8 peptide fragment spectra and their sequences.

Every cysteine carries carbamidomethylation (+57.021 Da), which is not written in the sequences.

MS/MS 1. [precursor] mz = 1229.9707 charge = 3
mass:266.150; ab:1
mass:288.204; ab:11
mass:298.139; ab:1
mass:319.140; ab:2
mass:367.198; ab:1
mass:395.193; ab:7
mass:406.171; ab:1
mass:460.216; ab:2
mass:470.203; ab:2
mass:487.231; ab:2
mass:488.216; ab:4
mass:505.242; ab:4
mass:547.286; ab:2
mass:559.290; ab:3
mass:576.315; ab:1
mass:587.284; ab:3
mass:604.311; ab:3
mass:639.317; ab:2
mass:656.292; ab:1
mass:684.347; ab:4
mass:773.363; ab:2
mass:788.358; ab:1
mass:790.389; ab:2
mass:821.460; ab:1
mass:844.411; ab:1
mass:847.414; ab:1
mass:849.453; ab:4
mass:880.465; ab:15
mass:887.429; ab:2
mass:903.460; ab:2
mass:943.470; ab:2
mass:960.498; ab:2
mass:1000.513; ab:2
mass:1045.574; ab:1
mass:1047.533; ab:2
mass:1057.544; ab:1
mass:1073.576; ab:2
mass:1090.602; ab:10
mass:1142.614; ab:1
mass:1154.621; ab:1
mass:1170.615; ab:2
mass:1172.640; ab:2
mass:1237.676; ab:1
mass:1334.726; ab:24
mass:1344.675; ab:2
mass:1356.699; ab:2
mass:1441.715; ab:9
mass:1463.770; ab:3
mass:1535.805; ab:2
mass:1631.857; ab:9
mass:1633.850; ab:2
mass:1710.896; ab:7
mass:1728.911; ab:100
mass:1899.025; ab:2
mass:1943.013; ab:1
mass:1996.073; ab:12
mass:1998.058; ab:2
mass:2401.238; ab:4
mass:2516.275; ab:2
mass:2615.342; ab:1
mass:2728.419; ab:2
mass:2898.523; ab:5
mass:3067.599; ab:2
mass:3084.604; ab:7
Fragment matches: {"288.204": "y2 +IR", "547.286": "y5 +SGD", "684.347": "y6 +H", "880.465": "y8 +PV", "1090.602": "y10 +PI", "1237.676": "y11 +F", "1334.726": "y12 +P", "1463.770": "y13 +E", "1631.857": "y15 +PA", "1728.911": "y16 +P", "1899.025": "y18 +GL", "1996.073": "y19 +P", "2401.238": "y23", "2516.275": "y24 +D", "2615.342": "y25 +V", "2728.419": "y26 +L", "2898.523": "y28 +GL", "3084.604": "y29 +W", "505.242": "b5", "604.311": "b6 +V", "790.389": "b7 +W", "847.414": "b8 +G", "960.498": "b9 +L", "1073.576": "b10 +L", "1172.640": "b11 +V", "1710.896": "y16-H2O", "3067.599": "y29-NH3", "487.231": "b5-H2O", "488.216": "b5-NH3", "587.284": "b6-NH3", "773.363": "b7-NH3", "943.470": "b9-NH3", "576.315": "a6", "266.150": "internal-PPA", "298.139": "internal-PAE", "319.140": "internal-FGN", "395.193": "internal-PPAE", "406.171": "internal-SFGN", "639.317": "internal-PPAEPF"}
Peptide candidates:
- VSFGNVWGLLVDGSFNPGLPPAEPFPIPVHSGDIR (confidence 0.99)
PTMs: none; Formula: C173H255N43O47; Order taken from the database: V1-N5, G13-N16, G18-L19, P21-A22, P26-I27, P28-V29, S31-D33, I34-R35

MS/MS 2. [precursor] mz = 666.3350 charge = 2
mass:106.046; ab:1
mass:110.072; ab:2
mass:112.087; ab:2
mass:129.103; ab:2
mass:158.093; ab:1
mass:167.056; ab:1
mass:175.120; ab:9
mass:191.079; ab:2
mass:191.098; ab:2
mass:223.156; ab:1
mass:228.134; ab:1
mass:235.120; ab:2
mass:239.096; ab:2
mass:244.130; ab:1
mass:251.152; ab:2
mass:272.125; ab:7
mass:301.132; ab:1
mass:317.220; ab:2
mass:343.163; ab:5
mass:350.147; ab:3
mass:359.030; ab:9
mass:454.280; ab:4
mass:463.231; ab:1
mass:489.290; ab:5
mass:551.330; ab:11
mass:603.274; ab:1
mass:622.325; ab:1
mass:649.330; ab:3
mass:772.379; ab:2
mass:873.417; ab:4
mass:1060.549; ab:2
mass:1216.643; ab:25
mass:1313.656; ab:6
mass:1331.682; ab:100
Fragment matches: {"175.120": "y1 +R", "489.290": "y4 +GTR", "1060.549": "y10", "1216.643": "y12 +GV", "272.125": "b3 +DGV", "343.163": "b4 +A", "158.093": "y1-NH3", "772.379": "y7-NH3", "873.417": "y8-NH3", "244.130": "a3", "228.134": "internal-GVA", "112.087": "R-NH3 immonium"}
Peptide candidates:
- DGVAVTGQDGTRR (confidence 0.90)
PTMs: none; Formula: C52H90N20O21; Order taken from the database: G2-V3, V5-D9, G10-R12

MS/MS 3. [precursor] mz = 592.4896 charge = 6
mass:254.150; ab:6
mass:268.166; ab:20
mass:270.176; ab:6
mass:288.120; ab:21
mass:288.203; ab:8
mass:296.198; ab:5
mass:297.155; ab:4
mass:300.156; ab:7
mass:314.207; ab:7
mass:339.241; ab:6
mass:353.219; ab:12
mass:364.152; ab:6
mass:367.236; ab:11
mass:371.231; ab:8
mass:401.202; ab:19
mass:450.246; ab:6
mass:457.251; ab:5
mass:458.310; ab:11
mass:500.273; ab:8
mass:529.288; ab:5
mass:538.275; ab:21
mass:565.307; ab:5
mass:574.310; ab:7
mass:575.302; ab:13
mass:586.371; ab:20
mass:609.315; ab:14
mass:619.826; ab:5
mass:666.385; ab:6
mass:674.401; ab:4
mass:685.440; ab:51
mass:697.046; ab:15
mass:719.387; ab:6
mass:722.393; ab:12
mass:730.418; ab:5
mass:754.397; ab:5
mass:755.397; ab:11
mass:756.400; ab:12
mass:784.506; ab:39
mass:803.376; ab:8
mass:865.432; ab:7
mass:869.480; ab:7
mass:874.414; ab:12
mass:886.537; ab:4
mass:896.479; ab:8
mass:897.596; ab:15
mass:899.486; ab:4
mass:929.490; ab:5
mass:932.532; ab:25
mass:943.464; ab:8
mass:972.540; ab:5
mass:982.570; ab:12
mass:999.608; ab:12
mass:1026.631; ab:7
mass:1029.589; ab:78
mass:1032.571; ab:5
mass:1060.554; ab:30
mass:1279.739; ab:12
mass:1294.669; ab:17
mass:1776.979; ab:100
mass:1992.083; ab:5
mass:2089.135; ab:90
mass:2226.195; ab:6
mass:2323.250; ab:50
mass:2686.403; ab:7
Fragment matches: {"538.275": "y4", "609.315": "y5 +A", "722.393": "y6 +L", "932.532": "y8 +PL", "1029.589": "y9 +P", "1992.083": "y18", "2089.135": "y19 +P", "697.046": "y19+++", "2323.250": "y21 +PH", "2686.403": "y24 +TFD", "300.156": "b3 +ELG", "666.385": "b7", "2226.195": "b21", "254.150": "internal-GVP", "268.166": "internal-VPA", "364.152": "internal-TFD", "367.236": "internal-LGVP"}
Peptide candidates:
- ELGVPAVVVTFDPHPSEVVRPGTHPPLLAPHER (confidence 0.90)
PTMs: none; Formula: C162H253N45O45; Order taken from the database: E1-G3, V4-V7, T10-D12, P13-H14, S16-P21, G22-H24, P26-L27, P30-R33

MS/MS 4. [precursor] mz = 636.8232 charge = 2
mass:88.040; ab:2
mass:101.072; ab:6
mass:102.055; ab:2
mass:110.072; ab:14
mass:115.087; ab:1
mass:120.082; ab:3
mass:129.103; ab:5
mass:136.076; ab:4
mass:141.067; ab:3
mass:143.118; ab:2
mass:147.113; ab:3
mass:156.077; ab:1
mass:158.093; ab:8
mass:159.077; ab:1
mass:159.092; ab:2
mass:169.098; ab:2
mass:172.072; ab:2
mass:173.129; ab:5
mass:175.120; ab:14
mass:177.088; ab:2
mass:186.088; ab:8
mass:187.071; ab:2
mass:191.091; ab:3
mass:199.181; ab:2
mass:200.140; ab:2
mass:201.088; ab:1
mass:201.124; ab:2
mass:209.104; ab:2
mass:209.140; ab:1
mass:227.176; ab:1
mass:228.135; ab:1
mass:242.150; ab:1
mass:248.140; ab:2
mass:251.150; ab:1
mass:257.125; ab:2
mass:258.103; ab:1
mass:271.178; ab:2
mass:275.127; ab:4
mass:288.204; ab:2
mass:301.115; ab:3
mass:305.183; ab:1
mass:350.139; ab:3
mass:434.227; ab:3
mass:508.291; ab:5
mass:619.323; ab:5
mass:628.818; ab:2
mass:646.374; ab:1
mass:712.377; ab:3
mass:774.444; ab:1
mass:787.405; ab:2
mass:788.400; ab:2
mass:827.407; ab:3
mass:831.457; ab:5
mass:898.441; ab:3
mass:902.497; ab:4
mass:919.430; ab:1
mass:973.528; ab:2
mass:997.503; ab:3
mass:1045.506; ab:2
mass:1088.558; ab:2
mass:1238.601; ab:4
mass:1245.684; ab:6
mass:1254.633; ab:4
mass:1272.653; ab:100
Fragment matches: {"175.120": "y1 +R", "288.204": "y2 +L", "712.377": "y6", "827.407": "y7 +D", "898.441": "y8 +A", "997.503": "y9 +V", "158.093": "y1-NH3", "271.178": "y2-NH3", "101.072": "a1", "248.140": "a2", "88.040": "D immonium", "102.055": "E immonium", "110.072": "H immonium", "120.082": "F immonium"}
Peptide candidates:
- QFVADASHELR (confidence 0.99)
PTMs: none; Formula: C55H85N17O18; Order taken from the database: Q1-F2, A6-E9

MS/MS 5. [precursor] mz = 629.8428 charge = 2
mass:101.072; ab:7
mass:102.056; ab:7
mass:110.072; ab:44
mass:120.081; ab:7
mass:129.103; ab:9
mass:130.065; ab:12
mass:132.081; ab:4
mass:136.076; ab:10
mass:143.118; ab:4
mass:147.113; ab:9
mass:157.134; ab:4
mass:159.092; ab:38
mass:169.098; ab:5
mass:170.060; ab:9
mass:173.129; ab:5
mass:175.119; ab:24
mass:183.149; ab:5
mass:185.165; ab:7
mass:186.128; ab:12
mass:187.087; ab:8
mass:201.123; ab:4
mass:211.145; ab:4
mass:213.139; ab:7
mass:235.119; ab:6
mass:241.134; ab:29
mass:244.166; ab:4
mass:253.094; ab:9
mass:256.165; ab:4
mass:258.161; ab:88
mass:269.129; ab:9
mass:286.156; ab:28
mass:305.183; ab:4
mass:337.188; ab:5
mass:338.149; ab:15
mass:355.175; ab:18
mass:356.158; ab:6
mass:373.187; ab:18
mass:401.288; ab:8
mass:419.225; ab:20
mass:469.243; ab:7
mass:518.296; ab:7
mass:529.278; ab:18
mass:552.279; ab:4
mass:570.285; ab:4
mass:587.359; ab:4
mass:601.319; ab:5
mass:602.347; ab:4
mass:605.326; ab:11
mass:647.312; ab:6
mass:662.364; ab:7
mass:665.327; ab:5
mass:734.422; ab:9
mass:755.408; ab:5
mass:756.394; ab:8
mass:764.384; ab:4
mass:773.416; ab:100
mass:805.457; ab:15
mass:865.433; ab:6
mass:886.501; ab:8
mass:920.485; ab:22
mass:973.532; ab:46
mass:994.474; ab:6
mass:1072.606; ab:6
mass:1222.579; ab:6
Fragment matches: {"147.113": "y1 +K", "305.183": "y3 +TG", "419.225": "y4 +N", "518.296": "y5 +V", "605.326": "y6 +S", "773.416": "y8 +PA", "886.501": "y9 +L", "973.532": "y10 +S", "1072.606": "y11 +V", "286.156": "b2 +WV", "373.187": "b3 +S", "129.103": "y1-H2O", "755.408": "y8-H2O", "756.394": "y8-NH3", "355.175": "b3-H2O", "258.161": "a2", "169.098": "internal-PA", "173.129": "internal-SL-CO", "183.149": "internal-LP-CO", "201.123": "internal-SL", "211.145": "internal-LP", "469.243": "internal-PASVN", "570.285": "internal-PASVNT", "159.092": "W immonium"}
Peptide candidates:
- WVSLPASVNTGK (confidence 0.99)
PTMs: none; Formula: C57H91N15O17; Order taken from the database: P5-A6, T10-G11

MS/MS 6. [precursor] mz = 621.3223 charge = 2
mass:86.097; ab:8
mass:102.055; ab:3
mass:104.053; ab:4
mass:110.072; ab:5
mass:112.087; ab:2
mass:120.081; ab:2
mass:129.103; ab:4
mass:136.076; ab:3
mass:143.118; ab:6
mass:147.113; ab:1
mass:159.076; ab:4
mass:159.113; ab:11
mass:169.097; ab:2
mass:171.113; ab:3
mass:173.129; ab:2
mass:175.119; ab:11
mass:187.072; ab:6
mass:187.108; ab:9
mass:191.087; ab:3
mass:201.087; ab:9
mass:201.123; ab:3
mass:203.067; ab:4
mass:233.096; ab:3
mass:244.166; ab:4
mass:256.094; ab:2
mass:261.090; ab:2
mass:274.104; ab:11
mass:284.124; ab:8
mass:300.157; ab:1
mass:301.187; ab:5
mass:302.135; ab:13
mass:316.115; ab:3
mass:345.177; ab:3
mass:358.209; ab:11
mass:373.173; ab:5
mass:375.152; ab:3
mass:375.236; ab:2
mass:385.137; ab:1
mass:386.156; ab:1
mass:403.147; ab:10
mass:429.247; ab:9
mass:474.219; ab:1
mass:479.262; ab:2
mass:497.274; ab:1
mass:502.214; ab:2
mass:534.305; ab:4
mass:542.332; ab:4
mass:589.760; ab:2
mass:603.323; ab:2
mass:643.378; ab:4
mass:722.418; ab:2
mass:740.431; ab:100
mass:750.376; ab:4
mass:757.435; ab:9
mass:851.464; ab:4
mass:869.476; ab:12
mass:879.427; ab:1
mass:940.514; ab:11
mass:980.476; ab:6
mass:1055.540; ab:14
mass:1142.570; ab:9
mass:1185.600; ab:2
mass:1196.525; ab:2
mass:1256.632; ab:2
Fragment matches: {"147.113": "y1 +K", "244.166": "y2 +P", "301.187": "y3 +G", "358.209": "y4 +G", "429.247": "y5 +A", "542.332": "y6 +L", "643.378": "y7 +T", "740.431": "y8 +P", "869.476": "y9 +E", "940.514": "y10 +A", "1055.540": "y11 +D", "1142.570": "y12 +S", "187.108": "b2 +VS", "302.135": "b3 +D", "373.173": "b4 +A", "502.214": "b5 +E", "129.103": "y1-H2O", "722.418": "y8-H2O", "851.464": "y9-H2O", "169.097": "b2-H2O", "284.124": "b3-H2O", "980.476": "b11-H2O", "159.113": "a2", "345.177": "a4", "474.219": "a5", "159.076": "internal-DA-CO", "187.072": "internal-DA", "201.087": "internal-AE", "203.067": "internal-SD", "256.094": "internal-SDA-H2O", "274.104": "internal-SDA", "316.115": "internal-DAE", "403.147": "internal-SDAE", "497.274": "internal-PTLAGG", "86.097": "L/I immonium", "102.055": "E immonium"}
Peptide candidates:
- VSDAEPTLAGGPK (confidence 0.99)
PTMs: none; Formula: C53H88N14O20; Order taken from the database: none

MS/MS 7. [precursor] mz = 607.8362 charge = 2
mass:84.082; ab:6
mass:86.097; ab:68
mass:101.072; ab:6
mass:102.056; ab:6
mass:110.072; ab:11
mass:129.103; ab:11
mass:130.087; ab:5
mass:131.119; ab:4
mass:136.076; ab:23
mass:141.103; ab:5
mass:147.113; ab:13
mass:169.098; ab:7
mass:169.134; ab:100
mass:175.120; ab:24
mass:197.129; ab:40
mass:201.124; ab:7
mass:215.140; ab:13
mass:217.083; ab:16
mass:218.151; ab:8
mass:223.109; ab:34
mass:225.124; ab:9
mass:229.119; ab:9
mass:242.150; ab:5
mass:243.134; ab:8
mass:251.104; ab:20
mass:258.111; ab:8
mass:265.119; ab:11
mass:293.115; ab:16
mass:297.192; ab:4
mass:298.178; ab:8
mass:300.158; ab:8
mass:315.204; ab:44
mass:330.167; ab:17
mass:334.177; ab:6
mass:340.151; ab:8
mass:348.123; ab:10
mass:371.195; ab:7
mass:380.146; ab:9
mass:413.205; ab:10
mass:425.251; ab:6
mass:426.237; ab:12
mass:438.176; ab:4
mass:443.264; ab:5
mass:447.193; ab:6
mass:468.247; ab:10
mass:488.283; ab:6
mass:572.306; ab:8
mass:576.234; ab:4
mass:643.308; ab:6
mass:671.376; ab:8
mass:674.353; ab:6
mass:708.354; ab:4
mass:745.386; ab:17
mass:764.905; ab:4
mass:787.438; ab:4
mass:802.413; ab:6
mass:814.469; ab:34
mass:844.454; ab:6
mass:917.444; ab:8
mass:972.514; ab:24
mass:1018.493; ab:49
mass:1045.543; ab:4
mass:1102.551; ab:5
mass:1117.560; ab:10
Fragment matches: {"147.113": "y1 +K", "814.469": "y8", "217.083": "b2 +TD", "330.167": "b3 +L", "129.103": "y1-H2O", "130.087": "y1-NH3", "84.082": "K-NH3 immonium", "86.097": "L/I immonium", "102.056": "E immonium"}
Peptide candidates:
- TDLAPGELAVTK (confidence 0.90)
PTMs: none; Formula: C53H91N13O19; Order taken from the database: T1-D2, P5-T11

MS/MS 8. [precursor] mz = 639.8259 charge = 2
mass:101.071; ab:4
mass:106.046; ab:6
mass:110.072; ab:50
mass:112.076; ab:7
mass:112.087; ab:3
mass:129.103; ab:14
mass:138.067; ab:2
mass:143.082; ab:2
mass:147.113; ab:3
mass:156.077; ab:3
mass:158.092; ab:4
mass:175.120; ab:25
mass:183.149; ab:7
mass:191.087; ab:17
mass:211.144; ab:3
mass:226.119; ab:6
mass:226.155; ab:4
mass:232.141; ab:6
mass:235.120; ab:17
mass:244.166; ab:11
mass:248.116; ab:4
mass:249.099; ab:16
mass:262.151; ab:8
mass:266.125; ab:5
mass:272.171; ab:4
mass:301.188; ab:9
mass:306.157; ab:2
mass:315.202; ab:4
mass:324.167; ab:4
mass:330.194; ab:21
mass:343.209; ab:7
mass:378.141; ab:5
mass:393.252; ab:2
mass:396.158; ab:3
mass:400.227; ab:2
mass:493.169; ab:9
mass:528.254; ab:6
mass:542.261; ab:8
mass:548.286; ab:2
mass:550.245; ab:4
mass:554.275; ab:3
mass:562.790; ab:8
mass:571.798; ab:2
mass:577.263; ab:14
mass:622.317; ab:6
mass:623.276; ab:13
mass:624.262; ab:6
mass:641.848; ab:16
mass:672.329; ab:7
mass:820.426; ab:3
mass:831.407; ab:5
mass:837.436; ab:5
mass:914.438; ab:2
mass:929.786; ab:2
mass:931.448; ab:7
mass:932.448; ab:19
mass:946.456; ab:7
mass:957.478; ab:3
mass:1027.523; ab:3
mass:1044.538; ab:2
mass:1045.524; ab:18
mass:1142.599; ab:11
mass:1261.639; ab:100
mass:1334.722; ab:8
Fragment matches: {"175.120": "y1 +R", "672.329": "y6", "931.448": "y9 +TSA", "1044.538": "y10 +L", "235.120": "b2 +HP", "158.092": "y1-NH3", "562.790": "y11-NH3++", "330.194": "b3-H2O", "957.478": "b10-H2O", "110.072": "H immonium", "112.087": "R-NH3 immonium"}
Peptide candidates:
- HPLTSASPSPER (confidence 0.90)
PTMs: none; Formula: C54H87N17O19; Order taken from the database: H1-P2, T4-A6, S7-E11

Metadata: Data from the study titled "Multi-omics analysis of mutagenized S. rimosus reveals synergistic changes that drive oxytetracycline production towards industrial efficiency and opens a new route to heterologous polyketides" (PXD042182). The sample material stems from Streptomyces rimosus subsp. rimosus. Protease: trypsin. Run on Q Exactive HF. Fragment m/z values are singly charged equivalents where a charge could be assigned, and as recorded otherwise.